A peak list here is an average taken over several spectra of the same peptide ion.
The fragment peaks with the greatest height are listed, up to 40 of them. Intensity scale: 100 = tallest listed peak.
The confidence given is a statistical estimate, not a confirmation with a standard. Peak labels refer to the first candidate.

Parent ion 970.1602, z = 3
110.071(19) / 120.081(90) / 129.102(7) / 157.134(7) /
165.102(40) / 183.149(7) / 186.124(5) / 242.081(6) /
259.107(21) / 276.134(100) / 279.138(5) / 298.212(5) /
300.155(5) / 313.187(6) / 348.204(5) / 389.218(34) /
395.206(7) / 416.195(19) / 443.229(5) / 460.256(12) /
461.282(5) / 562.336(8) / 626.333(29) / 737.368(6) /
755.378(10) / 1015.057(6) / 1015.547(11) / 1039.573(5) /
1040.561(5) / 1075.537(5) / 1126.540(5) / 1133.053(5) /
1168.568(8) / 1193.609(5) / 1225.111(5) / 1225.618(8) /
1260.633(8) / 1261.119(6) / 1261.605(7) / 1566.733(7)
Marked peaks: 110.071 -> imm H, 120.081 -> imm F, 259.107 -> b2-NH3, 276.134 -> b2, 279.138 -> y2, 298.212 -> internal-LAL, 300.155 -> internal-LAD, 313.187 -> internal-QLA, 348.204 -> internal-PLH, 389.218 -> b3, 416.195 -> y3, 443.229 -> b4-NH3, 460.256 -> b4, 461.282 -> internal-PLHL, 562.336 -> y5-CH4SO, 626.333 -> y5, 737.368 -> y6-H2O, 755.378 -> y6, 1075.537 -> y19^2, 1133.053 -> y20^2, 1168.568 -> y21^2, 1225.111 -> y22^2, 1225.618 -> y22^2 M+1, 1260.633 -> y23^2, 1261.119 -> y23^2 M+1, 1261.605 -> y23^2 M+2, 1566.733 -> y13
Peptide: FQLALADAQSLALGHDNQFIEPLHLM[Oxidation] (confidence 90%)
Mods: oxidation on M26
Chemical formula: C131H202N34O39S
Monoisotopic mass: 2907.4589 Da
Source protein: Chaperone protein ClpB (clpB, P63284)
Location: 10-35
Organism: Escherichia coli
Residues whose order the peaks leave open: F1-Q2, A8-L13, G14-I20, P22-L23, L25-M26

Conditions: Organism(s): Escherichia coli. Fragment ions were generated by HCD.